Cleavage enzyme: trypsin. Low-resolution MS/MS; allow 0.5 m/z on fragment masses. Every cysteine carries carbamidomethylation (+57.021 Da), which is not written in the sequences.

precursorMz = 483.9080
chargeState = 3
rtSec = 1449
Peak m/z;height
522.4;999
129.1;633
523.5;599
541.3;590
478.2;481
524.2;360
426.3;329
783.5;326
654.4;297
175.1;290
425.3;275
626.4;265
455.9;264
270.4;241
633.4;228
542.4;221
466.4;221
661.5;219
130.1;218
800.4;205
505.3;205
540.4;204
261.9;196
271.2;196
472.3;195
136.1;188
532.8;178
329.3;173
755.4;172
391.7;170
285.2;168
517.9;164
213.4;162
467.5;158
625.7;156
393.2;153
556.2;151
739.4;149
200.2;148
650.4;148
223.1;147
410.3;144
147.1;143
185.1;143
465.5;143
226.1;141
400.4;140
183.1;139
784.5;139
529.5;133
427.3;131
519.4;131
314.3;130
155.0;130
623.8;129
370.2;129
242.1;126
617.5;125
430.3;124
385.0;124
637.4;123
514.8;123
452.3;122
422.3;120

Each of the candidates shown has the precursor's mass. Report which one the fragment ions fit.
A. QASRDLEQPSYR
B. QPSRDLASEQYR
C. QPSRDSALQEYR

It's A: QASRDLEQPSYR.

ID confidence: confident
Peak assignments:
136.1,Y immonium
175.1,y1+
183.1,b2-NH3+
200.2,b2+
425.3,y3+
426.3,b4-NH3+
427.3,b4-NH3+ iso1
478.2,prec-H2O+++
522.4,y4+
541.3,b5-NH3+
542.4,b5-NH3+ iso1
650.4,y5+
661.5,y11++
800.4,b7+